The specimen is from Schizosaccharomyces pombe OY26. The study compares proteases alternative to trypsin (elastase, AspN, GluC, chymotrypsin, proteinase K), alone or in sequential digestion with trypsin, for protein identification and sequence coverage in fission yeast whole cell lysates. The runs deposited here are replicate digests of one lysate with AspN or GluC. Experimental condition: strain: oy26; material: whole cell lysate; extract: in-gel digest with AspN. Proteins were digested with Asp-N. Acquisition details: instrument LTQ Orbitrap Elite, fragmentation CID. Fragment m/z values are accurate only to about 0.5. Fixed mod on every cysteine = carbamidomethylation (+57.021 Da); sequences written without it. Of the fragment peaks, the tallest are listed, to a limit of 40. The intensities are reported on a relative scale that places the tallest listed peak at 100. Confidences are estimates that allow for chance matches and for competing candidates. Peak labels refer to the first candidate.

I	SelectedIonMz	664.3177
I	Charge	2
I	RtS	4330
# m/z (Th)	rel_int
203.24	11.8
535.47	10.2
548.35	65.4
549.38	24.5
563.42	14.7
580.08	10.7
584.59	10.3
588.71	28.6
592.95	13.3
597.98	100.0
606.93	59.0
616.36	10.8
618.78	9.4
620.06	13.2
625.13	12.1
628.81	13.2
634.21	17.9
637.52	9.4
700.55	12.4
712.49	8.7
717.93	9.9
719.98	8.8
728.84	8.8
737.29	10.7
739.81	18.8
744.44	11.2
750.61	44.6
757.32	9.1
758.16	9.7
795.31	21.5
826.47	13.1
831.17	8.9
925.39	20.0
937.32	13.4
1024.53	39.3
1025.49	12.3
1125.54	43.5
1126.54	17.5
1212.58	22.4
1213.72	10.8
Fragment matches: 203.24 y2+; 925.39 b9+; 1024.53 b10+; 1125.54 b11+; 563.42 b11++; 597.98 y12-H2O++ or b12-H2O++; 606.93 y12++ or b12++; 1212.58 y12+ or b12+; 1025.49 b10+ iso1; 1126.54 b11+ iso1
Best candidate: DANPATHAFVTSP [moderate, 80%]; else ADNPATHAFVTSP [very weak, 5%]